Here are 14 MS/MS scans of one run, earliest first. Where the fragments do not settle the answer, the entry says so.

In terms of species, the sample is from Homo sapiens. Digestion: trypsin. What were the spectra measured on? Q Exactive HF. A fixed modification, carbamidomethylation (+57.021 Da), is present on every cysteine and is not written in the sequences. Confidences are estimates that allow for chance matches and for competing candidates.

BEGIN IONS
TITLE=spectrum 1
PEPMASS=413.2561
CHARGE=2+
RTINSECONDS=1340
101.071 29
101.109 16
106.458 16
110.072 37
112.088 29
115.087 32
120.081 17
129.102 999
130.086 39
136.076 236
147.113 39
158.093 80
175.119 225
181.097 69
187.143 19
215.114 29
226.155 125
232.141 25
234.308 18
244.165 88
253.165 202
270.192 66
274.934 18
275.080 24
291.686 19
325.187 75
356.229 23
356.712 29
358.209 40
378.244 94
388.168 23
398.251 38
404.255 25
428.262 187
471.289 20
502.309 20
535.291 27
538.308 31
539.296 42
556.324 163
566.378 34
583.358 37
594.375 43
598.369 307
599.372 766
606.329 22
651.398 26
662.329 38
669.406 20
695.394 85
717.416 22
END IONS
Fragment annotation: 175.119 y1+ +R; 232.141 y2+ +G; 556.324 y5+ +NPL; 356.712 y6++ +R; 270.192 b2+ +LR; 594.375 b5+ +NPL; 651.398 b6+ +G; 158.093 y1-NH3+; 215.114 y2-NH3+; 539.296 y5-NH3+; 695.394 y6-NH3+; 253.165 b2-NH3+; 566.378 a5+; 404.255 prec-H2O++; 325.187 int NPL; 112.088 immonium R-NH3
Sequence: LRNPLGR
Confidence: likely
Observed mass: 824.498 Da

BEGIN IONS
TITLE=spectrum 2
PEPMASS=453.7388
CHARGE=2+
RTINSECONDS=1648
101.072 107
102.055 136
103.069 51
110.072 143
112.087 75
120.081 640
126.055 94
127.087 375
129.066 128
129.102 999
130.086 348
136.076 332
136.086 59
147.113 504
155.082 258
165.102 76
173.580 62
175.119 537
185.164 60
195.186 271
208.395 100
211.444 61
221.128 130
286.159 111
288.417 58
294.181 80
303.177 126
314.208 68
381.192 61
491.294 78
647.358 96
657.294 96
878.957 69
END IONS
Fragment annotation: -
Sequence: unidentified
Observed mass: 905.463 Da

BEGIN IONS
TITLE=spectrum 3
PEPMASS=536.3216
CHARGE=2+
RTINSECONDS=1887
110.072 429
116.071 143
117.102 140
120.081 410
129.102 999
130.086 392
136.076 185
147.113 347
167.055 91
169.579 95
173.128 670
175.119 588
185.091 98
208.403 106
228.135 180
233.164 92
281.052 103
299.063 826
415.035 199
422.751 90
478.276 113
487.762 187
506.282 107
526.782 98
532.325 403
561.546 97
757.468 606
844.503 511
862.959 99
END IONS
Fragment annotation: 175.119 y1+ +R; 532.325 y4+ +PLF; 757.468 y6+ +PK; 844.503 y7+ +S; 422.751 y7++; 228.135 b2+ +VQ; 478.276 y8-NH3++; 120.081 immonium F
Sequence: VQSPKPLFR
Confidence: likely
Observed mass: 1070.629 Da

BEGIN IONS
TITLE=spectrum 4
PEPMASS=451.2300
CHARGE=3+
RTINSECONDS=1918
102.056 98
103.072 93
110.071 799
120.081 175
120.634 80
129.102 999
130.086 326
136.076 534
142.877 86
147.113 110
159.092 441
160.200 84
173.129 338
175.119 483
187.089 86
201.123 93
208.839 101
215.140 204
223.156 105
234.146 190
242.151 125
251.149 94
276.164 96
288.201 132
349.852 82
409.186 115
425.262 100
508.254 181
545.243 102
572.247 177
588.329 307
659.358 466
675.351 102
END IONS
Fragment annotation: -
Sequence: not identified
Observed mass: 1350.668 Da

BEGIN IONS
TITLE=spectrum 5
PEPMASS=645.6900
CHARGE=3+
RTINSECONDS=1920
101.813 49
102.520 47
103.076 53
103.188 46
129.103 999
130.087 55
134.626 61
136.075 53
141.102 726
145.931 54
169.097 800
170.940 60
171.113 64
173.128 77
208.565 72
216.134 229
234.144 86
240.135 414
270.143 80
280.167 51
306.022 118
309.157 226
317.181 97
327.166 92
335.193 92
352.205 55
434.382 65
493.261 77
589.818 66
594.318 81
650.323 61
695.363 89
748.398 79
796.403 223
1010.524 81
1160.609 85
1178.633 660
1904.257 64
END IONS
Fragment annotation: -
Sequence: none found
Observed mass: 1934.048 Da

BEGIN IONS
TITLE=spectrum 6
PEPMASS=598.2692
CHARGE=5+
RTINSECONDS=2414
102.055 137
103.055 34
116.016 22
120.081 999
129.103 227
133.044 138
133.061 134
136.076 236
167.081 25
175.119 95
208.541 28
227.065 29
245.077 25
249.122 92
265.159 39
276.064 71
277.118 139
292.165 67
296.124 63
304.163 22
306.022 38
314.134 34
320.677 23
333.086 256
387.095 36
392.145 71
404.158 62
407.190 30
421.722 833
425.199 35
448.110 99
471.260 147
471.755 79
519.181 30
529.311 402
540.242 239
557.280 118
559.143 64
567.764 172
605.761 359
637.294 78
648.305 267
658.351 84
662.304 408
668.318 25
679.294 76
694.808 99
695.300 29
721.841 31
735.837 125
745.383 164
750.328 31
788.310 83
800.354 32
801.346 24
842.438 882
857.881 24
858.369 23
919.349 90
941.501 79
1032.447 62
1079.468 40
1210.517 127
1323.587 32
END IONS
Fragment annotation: -
Sequence: unidentified
Observed mass: 2986.310 Da

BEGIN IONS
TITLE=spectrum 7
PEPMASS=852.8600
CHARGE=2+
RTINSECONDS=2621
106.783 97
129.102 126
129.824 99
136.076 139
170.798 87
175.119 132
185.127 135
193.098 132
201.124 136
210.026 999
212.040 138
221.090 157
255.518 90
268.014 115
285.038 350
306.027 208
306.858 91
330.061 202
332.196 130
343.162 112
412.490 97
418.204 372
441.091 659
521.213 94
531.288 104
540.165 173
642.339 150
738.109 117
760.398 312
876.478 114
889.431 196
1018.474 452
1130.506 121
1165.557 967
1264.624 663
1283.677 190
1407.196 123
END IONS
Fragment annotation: -
Sequence: unknown
Observed mass: 1703.705 Da

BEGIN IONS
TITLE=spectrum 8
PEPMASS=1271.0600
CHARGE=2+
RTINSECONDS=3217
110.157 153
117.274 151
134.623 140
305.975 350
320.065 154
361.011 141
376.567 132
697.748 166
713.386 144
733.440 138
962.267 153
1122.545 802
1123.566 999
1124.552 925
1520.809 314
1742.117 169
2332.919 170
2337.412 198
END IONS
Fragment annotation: -
Sequence: none found
Observed mass: 2540.105 Da

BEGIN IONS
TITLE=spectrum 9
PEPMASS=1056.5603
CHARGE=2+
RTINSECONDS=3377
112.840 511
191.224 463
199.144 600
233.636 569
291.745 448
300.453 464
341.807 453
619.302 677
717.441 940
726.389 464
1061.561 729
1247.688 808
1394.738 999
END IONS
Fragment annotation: 717.441 y6+; 1061.561 y10+; 1247.688 y12+ +SV; 1394.738 y13+ +F; 199.144 b2+ +VV; 619.302 b6+
Sequence: VVYEAGVFSVTAGDGKFIPR
Confidence: probable
Bond coverage: 6 of 19 | Source protein: Dihydropyrimidinase (DPYS, Q14117) | Observed mass: 2111.106 Da | Residues the ladder does not order: Y3-G6, S9-V10, T11-D14, G15-R20

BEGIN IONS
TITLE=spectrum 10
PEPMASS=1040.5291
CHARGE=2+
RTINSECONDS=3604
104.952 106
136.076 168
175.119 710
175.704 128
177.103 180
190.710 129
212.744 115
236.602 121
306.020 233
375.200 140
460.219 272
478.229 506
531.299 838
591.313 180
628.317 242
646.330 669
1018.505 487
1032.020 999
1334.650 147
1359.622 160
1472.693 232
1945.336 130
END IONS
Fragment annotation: 175.119 y1+ +R; 375.200 y3+ +AE; 531.299 y4+ +R; 646.330 y5+ +D; 478.229 b5+; 591.313 b6+ +I; 628.317 y5-H2O+; 1359.622 y11-NH3+; 460.219 b5-H2O+; 177.103 a2+; 1032.020 prec-NH3++
Sequence: GFTTAILTNTWLDDRAER
Confidence: probable
Bond coverage: 6 of 17 | Source protein: Bifunctional epoxide hydrolase 2 (EPHX2, P34913) | Observed mass: 2079.044 Da | Residues the ladder does not order: G1-A5, L7-D13, A16-E17

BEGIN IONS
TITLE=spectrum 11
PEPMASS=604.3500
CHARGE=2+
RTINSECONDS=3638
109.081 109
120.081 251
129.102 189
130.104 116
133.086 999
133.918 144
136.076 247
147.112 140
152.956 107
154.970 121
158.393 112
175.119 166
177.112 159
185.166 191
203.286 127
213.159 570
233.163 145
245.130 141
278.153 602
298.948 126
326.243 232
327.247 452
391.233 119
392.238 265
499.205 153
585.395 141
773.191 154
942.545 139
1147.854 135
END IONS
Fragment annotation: -
Sequence: no peptide assigned
Observed mass: 1206.685 Da

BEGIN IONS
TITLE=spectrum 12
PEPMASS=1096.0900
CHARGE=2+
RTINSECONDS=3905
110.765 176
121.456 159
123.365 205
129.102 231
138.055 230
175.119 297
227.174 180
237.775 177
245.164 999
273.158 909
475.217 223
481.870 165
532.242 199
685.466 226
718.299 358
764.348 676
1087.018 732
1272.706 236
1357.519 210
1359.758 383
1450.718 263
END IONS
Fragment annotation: -
Sequence: unassigned
Observed mass: 2190.165 Da

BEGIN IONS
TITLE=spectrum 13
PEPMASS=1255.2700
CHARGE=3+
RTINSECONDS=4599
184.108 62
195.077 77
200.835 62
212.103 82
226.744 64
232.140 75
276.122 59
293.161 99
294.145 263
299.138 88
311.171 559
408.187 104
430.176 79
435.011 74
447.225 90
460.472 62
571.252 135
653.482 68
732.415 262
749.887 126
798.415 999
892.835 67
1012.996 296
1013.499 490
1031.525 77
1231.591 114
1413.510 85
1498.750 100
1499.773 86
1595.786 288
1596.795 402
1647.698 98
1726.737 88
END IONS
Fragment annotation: -
Sequence: no peptide assigned
Observed mass: 3762.788 Da

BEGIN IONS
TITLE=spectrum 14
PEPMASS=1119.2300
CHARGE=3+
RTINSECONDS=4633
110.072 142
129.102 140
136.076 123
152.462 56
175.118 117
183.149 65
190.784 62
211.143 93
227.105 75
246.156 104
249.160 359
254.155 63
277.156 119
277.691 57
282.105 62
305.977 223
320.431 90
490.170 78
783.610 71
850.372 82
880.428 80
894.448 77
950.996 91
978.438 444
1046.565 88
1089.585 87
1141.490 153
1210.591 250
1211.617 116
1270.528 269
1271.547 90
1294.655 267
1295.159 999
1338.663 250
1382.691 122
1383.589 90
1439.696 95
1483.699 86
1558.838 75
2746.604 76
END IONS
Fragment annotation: -
Sequence: none found
Observed mass: 3354.668 Da